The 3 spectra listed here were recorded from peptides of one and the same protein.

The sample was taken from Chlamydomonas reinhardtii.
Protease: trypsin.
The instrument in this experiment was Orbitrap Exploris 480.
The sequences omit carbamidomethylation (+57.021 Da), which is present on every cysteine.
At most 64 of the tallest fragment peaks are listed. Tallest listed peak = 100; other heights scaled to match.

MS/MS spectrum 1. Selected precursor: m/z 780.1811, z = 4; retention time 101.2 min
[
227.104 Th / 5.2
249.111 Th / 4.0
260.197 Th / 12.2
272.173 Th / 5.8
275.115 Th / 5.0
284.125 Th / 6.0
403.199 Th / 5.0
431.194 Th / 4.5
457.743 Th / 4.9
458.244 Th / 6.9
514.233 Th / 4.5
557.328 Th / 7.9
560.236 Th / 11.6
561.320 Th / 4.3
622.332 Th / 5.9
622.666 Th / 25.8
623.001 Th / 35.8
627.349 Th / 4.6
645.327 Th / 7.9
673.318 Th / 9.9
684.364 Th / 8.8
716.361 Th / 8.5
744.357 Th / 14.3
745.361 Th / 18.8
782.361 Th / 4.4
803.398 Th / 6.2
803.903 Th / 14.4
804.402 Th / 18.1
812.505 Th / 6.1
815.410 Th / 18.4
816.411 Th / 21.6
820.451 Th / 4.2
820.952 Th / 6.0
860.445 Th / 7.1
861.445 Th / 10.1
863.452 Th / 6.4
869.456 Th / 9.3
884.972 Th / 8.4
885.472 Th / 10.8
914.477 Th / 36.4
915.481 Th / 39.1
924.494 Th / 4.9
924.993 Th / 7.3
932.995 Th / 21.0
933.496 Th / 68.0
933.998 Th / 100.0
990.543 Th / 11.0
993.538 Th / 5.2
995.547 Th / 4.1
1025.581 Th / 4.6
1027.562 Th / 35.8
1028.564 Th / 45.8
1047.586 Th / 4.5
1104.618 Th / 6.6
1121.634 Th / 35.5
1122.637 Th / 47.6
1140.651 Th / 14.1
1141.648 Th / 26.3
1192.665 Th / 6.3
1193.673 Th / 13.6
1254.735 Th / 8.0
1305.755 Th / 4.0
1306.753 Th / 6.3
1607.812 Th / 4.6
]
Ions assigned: 260.197 is y2 +IK, 557.328 is y5 +PAE, 812.505 is y7 +RV, 1121.634 is y10 +PPD, 561.320 is y10++, 1192.665 is y11 +A, 1305.755 is y12 +L, 932.995 is y17++, 622.332 is y17+++, 627.349 is b6, 684.364 is b7 +G, 815.410 is b8 +M, 914.477 is b9 +V, 457.743 is b9++, 1027.562 is b10 +L, 1140.651 is b11 +I, 284.125 is b3-NH3, 1122.637 is b11-H2O, 431.194 is int(PEGF), 560.236 is int(PEGFE), 673.318 is int(PEGFEL), 915.481 is b9 isotope, 1028.564 is b10 isotope, 1306.753 is y12 isotope
Proposed peptides:
- KGDLNVGMVLILPEGFELAPPDRVPAEIK	almost certain

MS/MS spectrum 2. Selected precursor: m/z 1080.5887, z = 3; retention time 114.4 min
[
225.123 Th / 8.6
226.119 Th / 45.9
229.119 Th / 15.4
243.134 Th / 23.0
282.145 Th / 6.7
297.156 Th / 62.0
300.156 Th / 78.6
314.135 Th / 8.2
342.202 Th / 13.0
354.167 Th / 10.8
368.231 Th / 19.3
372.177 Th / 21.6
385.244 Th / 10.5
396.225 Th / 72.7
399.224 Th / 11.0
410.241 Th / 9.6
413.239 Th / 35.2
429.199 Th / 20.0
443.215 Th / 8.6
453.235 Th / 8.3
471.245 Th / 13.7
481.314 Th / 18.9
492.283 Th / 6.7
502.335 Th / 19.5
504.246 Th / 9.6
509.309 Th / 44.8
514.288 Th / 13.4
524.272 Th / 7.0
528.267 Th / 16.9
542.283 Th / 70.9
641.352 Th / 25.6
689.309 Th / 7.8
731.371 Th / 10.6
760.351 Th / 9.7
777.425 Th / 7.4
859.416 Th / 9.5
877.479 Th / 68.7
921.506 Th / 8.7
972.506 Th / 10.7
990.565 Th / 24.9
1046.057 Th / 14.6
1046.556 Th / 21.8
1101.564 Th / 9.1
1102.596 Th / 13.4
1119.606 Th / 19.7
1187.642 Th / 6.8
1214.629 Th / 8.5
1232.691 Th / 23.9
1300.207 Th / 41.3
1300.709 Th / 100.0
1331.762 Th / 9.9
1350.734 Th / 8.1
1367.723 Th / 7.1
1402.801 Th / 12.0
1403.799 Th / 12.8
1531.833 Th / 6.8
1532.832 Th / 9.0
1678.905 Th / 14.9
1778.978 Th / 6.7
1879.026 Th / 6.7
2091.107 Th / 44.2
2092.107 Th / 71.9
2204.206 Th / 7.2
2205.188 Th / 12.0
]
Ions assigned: 502.335 is y4, 877.479 is y7 +PYD, 990.565 is y8 +L, 1119.606 is y9 +E, 1232.691 is y10 +I, 1331.762 is y11 +V, 1402.801 is y12 +A, 1531.833 is y13 +E, 1678.905 is y14 +F, 1879.026 is y16 +TV, 2091.107 is y18 +PD, 1046.057 is y18++, 2204.206 is y19 +L, 1102.596 is y19++, 1187.642 is y21++ +AV, 1300.207 is y23++ +PQ, 300.156 is b3 +AVE, 413.239 is b4 +I, 542.283 is b5 +E, 641.352 is b6 +V, 282.145 is b3-H2O, 524.272 is b5-H2O, 385.244 is a4, 514.288 is a5, 225.123 is int(EI-H2O), 226.119 is int(PQ), 229.119 is int(VE), 243.134 is int(EI), 297.156 is int(PQA), 314.135 is int(PDT), 342.202 is int(VEI), 354.167 is int(EIE-H2O), 372.177 is int(EIE), 396.225 is int(VPQA), 471.245 is int(VEIE), 504.246 is int(PYDK), 509.309 is int(PQAVL), 731.371 is int(PYDKQV), 1046.556 is y18++ isotope, 1300.709 is y23++ isotope, 1403.799 is y12 isotope, 1532.832 is y13 isotope, 2092.107 is y18 isotope
Proposed peptides:
- AVEIEVPQAVLPDTVFEAVIELPYDKQVK	almost certain

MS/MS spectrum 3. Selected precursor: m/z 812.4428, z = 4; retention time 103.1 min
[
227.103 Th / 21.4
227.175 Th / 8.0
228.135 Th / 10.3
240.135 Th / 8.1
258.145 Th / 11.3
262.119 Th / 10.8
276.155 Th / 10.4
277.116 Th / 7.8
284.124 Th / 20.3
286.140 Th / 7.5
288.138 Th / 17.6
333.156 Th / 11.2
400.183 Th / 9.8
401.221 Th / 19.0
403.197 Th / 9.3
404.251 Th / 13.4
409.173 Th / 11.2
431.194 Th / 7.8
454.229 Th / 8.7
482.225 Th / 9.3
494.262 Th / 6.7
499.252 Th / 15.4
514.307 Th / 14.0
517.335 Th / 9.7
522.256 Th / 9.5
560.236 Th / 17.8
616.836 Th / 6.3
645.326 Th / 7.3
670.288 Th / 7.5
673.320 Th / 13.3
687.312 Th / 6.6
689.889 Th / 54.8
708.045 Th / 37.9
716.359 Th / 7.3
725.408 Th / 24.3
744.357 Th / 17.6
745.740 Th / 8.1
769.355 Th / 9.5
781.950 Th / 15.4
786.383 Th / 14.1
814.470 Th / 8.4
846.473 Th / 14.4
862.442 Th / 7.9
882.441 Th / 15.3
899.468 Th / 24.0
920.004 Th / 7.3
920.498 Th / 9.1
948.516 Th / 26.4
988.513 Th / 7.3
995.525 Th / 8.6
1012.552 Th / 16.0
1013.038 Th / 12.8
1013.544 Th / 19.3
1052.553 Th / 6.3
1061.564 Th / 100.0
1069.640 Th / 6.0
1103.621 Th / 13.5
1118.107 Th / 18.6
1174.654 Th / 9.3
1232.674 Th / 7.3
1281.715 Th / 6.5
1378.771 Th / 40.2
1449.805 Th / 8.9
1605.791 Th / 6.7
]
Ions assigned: 276.155 is y2 +EK, 404.251 is y3 +K, 517.335 is y4 +I, 814.470 is y7 +PAE, 1069.640 is y9 +RV, 1281.715 is y11 +PD, 1378.771 is y12 +P, 689.889 is y12++, 1449.805 is y13 +A, 725.408 is y13++, 781.950 is y14++ +L, 846.473 is y15++ +E, 920.004 is y16++ +F, 948.516 is y17++ +G, 1013.038 is y18++ +E, 1061.564 is y19++ +P, 708.045 is y19+++, 1118.107 is y20++ +L, 745.740 is y20+++, 1174.654 is y21++ +I, 286.140 is b3 +GDL, 400.183 is b4 +N, 499.252 is b5 +V, 687.312 is b7 +GM, 786.383 is b8 +V, 899.468 is b9 +L, 1012.552 is b10 +I, 1052.553 is y19-H2O++, 482.225 is b5-NH3, 670.288 is b7-NH3, 769.355 is b8-NH3, 882.441 is b9-NH3, 995.525 is b10-NH3, 258.145 is a3, 227.103 is int(PE), 227.175 is int(LI), 228.135 is int(LN), 277.116 is int(FE), 284.124 is int(PEG), 288.138 is int(VGM), 401.221 is int(GMVL), 431.194 is int(PEGF), 560.236 is int(PEGFE), 673.320 is int(PEGFEL), 920.498 is y16++ isotope, 1013.544 is y18++ isotope
Proposed peptides:
- GDLNVGMVLILPEGFELAPPDRVPAEIKEK	almost certain

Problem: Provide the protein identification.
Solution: Cytochrome f (petA, P23577).

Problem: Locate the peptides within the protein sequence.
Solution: AVEIEVPQAVLPDTVFEAVIELPYDKQVK (61-89), KGDLNVGMVLILPEGFELAPPDRVPAEIK (97-125), GDLNVGMVLILPEGFELAPPDRVPAEIKEK (98-127).

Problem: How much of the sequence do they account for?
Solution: Out of 317 residues, 60; that is 19%.